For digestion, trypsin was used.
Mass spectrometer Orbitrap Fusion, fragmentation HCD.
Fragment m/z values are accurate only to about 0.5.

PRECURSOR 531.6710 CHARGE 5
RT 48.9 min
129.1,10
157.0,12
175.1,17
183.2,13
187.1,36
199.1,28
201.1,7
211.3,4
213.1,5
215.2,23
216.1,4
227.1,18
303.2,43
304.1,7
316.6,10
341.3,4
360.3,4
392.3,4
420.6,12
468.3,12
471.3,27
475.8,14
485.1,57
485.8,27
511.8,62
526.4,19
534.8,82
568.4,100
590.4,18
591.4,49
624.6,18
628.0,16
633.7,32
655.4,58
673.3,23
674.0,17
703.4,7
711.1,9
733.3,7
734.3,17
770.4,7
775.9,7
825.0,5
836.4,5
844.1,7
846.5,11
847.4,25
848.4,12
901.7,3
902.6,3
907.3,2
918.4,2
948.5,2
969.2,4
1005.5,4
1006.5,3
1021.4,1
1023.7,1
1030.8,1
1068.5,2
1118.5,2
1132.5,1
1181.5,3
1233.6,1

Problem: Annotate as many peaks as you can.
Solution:
- 175.1: y1 +R
- 316.6: y5^2
- 468.3: y8^2 +SSE
- 511.8: y9^2 +S
- 568.4: y10^2 +L
- 673.3: y12^2 +PL
- 703.4: b6
- 420.6: b7^2 +H
- 969.2: b8 +E
- 485.1: b8^2
- 1068.5: b9 +V
- 534.8: b9^2
- 1181.5: b10 +L
- 591.4: b10^2
- 655.4: b11^2 +Q
- 157.0: y1-H2O
- 918.4: y8-NH3
- 1005.5: y9-NH3
- 129.1: a1

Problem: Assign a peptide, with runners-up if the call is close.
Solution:
1. REDQSSHEVLQPLLSSSEGRPFR (confident, 99%)

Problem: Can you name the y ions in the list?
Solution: y1, y5, y8, y9, y10 and y12.